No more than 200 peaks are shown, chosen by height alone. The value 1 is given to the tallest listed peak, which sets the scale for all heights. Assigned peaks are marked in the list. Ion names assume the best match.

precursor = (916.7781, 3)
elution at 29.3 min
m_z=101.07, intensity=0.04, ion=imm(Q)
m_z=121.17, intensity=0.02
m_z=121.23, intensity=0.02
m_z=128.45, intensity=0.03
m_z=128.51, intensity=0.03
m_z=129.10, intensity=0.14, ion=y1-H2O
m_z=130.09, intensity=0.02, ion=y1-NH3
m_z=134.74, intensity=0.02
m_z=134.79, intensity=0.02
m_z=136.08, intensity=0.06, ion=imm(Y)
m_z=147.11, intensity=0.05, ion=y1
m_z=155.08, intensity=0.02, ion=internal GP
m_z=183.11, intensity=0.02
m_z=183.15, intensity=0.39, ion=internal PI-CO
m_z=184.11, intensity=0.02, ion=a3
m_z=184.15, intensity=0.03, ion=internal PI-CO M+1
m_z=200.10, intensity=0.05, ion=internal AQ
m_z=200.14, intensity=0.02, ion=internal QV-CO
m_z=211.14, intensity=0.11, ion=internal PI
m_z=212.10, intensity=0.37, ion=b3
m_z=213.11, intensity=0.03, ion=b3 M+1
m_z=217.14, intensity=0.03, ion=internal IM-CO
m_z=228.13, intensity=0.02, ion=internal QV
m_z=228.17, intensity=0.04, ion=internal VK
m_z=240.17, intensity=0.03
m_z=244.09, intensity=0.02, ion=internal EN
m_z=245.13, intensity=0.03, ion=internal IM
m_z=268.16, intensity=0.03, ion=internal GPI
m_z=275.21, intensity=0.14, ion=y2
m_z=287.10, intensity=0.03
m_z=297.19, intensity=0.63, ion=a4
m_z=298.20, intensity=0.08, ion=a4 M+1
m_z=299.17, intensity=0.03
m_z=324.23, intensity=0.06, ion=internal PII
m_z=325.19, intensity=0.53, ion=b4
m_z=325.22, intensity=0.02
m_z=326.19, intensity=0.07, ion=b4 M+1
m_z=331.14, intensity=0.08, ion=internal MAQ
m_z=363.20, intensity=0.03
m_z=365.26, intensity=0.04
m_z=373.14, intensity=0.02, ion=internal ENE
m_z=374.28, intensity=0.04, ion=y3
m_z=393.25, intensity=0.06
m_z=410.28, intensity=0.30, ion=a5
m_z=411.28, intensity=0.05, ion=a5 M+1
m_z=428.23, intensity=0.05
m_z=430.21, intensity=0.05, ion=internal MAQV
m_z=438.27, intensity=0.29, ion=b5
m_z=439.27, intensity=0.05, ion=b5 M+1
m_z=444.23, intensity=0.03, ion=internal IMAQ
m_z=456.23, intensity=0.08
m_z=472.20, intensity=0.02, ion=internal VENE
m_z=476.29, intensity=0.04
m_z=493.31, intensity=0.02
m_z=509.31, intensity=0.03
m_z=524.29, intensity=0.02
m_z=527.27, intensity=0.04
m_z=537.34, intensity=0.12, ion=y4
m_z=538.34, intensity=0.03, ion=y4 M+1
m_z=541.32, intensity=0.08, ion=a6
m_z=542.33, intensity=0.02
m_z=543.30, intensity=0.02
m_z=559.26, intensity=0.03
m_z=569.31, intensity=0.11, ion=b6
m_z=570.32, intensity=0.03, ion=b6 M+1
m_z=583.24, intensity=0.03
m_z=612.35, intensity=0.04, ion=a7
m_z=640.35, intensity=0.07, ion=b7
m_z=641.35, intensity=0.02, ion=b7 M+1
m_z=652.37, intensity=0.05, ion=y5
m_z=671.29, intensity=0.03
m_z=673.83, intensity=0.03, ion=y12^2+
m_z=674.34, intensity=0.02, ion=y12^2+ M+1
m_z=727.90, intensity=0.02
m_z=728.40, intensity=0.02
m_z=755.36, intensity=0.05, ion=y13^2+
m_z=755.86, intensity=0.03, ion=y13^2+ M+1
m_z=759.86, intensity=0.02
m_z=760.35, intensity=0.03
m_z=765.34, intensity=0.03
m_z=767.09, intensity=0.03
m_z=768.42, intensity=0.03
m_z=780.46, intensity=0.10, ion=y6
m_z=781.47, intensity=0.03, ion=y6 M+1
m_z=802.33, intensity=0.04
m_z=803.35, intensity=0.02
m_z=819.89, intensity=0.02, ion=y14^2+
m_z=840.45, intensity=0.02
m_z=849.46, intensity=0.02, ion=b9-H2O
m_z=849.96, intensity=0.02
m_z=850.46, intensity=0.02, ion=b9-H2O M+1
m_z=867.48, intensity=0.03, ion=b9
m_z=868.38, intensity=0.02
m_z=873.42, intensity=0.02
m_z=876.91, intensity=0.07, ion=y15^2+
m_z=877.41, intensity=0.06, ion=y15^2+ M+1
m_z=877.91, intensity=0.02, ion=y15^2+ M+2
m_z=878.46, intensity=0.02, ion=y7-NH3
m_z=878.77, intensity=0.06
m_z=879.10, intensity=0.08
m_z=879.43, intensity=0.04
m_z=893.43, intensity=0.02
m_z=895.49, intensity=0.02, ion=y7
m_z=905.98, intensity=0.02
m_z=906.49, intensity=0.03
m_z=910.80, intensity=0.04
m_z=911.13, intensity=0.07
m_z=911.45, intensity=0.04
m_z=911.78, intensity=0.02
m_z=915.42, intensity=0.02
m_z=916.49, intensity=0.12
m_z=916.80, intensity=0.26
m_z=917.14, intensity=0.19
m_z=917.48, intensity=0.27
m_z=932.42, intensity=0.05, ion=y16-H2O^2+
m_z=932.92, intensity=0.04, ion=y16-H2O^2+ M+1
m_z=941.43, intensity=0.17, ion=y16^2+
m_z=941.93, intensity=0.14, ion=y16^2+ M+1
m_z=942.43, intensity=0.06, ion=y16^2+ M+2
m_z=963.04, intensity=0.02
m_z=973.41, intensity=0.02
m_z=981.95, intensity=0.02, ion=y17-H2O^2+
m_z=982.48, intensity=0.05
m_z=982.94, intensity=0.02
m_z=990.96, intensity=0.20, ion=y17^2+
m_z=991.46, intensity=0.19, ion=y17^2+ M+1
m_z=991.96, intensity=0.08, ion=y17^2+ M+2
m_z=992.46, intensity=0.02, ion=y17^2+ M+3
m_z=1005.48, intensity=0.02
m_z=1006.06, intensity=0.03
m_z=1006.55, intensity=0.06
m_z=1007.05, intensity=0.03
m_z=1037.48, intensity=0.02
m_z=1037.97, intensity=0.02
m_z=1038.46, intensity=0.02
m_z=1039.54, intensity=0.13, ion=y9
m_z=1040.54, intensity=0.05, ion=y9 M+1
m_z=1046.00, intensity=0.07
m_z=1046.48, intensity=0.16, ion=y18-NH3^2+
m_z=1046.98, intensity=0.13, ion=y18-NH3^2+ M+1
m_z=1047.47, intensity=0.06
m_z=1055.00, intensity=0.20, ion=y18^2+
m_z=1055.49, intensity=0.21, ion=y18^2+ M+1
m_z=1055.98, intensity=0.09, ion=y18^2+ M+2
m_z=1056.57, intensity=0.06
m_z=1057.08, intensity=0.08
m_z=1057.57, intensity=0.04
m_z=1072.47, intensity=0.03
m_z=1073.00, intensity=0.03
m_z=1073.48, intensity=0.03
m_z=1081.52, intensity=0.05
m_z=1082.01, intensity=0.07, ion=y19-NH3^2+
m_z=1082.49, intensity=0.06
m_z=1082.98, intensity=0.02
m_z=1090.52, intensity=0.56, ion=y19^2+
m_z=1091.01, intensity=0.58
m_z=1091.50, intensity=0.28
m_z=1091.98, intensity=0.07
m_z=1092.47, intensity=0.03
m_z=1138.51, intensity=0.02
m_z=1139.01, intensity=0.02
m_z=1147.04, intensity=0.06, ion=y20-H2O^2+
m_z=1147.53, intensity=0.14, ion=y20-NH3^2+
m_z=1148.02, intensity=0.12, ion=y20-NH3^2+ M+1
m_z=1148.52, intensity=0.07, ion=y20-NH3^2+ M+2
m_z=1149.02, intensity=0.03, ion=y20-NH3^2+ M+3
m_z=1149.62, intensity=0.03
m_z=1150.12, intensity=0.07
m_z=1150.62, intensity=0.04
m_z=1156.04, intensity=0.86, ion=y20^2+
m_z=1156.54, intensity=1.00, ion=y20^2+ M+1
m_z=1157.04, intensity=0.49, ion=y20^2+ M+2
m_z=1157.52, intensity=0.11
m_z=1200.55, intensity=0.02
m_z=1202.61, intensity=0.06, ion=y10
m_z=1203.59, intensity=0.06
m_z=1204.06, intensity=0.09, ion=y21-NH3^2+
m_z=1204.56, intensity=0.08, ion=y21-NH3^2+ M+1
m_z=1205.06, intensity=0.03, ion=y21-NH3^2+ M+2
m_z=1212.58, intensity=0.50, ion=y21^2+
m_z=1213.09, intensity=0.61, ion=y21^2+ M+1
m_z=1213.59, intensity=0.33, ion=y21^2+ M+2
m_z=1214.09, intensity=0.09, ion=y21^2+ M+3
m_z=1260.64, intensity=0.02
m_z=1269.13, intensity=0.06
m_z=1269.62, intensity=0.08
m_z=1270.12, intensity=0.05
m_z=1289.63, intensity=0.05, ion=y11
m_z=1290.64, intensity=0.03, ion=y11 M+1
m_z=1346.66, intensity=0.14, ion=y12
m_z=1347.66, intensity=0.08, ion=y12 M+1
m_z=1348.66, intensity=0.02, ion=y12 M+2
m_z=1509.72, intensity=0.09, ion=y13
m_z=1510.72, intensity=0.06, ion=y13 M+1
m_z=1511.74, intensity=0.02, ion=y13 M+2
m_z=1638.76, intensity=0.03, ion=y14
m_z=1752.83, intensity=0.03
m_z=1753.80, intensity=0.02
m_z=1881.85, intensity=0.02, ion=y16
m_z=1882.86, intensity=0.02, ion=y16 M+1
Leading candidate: GGPIIMAQVENEYGSYGSDKDYVKK - 0.99
Precursor mass error: +0.4 ppm | Matched intensity: 73% | Cleavages seen: 21 of 24 | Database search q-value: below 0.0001 | From protein: Beta-galactosidase (Amuc_1686, B2UM60) | Residues: 177-201 | Organism: Akkermansia muciniphila | Order not shown by the fragments: G1-P3, G17-S18

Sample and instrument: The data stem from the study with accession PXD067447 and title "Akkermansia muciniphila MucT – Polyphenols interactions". Derived from Akkermansia muciniphila ATCC BAA-835. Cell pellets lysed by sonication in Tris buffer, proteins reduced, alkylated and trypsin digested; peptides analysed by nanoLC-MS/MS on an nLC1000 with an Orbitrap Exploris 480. Recorded for this sample: strain: MucT (ATCC BAA-835); material: cells; medium: basal medium; treatment: vehicle control; time: 12 h. The protease here was trypsin. Precursors were fragmented using HCD; instrument: Orbitrap Exploris 480.